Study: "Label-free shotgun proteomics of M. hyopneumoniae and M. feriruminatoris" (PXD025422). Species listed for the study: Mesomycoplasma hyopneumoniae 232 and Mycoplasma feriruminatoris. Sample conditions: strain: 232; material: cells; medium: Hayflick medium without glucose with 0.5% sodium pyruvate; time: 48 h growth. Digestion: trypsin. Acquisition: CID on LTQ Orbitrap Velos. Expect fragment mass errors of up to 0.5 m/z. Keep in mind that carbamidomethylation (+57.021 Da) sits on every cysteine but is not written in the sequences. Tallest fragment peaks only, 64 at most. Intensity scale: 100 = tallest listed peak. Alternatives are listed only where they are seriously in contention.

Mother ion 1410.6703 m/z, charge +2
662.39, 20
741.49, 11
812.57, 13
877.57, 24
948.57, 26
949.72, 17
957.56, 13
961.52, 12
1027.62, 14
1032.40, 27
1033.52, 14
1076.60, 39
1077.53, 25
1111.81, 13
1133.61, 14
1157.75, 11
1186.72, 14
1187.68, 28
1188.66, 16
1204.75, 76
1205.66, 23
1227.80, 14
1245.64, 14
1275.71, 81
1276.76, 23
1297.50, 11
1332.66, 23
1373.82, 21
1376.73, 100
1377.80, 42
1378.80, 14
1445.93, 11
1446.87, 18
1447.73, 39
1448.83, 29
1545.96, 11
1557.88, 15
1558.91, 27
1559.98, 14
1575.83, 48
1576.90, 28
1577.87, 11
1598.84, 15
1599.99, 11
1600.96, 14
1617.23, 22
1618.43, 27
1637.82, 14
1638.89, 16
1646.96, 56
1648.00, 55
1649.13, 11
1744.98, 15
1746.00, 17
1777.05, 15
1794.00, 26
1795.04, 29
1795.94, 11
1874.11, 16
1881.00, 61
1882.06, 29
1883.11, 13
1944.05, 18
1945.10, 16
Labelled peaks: {"y6": 662.39, "b7": 741.49, "b8": 812.57, "y8": 877.57, "y9": 948.57, "y9 isotope": 949.72, "b10": 1027.62, "y10": 1076.60, "y10 isotope": 1077.53, "y22^2": 1111.81, "b11-NH3": 1157.75, "y11-H2O": 1186.72, "y11-NH3": 1187.68, "y11-NH3 isotope": 1188.66, "y11": 1204.75, "y11 isotope": 1205.66, "b12-H2O": 1227.80, "b12": 1245.64, "y12": 1275.71, "y12 isotope": 1276.76, "b13": 1373.82, "y13": 1376.73, "y13 isotope": 1377.80, "y14": 1447.73, "y14 isotope": 1448.83, "b15": 1545.96, "y15-H2O": 1557.88, "y15": 1575.83, "y15 isotope": 1576.90, "b16-H2O": 1598.84, "b16-H2O isotope": 1599.99, "y16": 1646.96, "y16 isotope": 1648.00, "b17": 1744.98, "b17 isotope": 1746.00, "y17": 1794.00, "y17 isotope": 1795.04, "y18": 1881.00, "y18 isotope": 1882.06, "b19": 1944.05, "b19 isotope": 1945.10}
Candidate: LDQIEAAAQSFAQATAQQANTSESDPK
Assignment confidence: almost certain
Calculated mass: 2819.3210 Da
Backbone bonds with an ion: 15 of 26
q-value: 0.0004
From protein: Chaperone protein DnaK (dnaK, Q49539)
Residues: 560-586
Organism: Mesomycoplasma hyopneumoniae
Residues whose order the peaks leave open: L1-E5, N20-T21, S22-K27